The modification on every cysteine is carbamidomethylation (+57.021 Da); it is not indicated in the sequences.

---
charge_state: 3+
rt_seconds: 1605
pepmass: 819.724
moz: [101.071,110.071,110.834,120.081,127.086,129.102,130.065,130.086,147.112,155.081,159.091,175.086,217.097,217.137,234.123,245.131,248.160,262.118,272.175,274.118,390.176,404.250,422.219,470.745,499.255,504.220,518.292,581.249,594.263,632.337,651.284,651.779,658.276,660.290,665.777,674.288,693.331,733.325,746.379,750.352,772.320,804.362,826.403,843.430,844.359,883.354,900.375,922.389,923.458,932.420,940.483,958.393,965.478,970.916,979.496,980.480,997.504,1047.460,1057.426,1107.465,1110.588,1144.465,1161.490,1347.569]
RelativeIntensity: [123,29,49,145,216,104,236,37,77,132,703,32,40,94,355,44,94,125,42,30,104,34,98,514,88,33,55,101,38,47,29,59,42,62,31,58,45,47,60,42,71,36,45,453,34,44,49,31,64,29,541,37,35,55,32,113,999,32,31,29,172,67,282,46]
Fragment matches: 997.504 is y(10); 159.091 is imm(W); 940.483 is y(9); 470.745 is y(9)(2+); 843.430 is y(8); 234.123 is a(2); 1161.490 is b(10); 127.086 is internal GP-28; 1110.588 is y(11); 120.081 is imm(F); 155.081 is internal GP; 262.118 is b(2); 101.071 is imm(Q); 980.480 is y(10)-17; 129.102 is y(1)-18; 390.176 is b(3); 581.249 is b(10)(2+); 422.219 is y(8)(2+); 248.160 is y(2); 499.255 is y(10)(2+); 147.112 is y(1); 1144.465 is b(10)-17; 923.458 is y(9)-17; 746.379 is y(7); 674.288 is b(11)(2+); 518.292 is y(5); 632.337 is y(6); 1347.569 is b(11); 826.403 is y(8)-17; 594.263 is internal PPNNNG; 130.086 is y(1)-17; 804.362 is b(7); 404.250 is y(4); 504.220 is b(4); 979.496 is y(10)-18; 1047.460 is b(19)-17(2+); 665.777 is b(11)-17(2+); 932.420 is b(8)
Sequence: NFQNGKDQNDWIGPPNNNGVTK 0.99
Mods: none | Elemental formula: C105H157N33O36 | Observed mass: 2456.150 Da

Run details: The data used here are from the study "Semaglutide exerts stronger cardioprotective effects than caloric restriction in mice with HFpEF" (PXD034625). The sample is from Mus musculus. Sample details: material: blood plasma. Cleaved with trypsin. The technique used to fragment the peptides was HCD.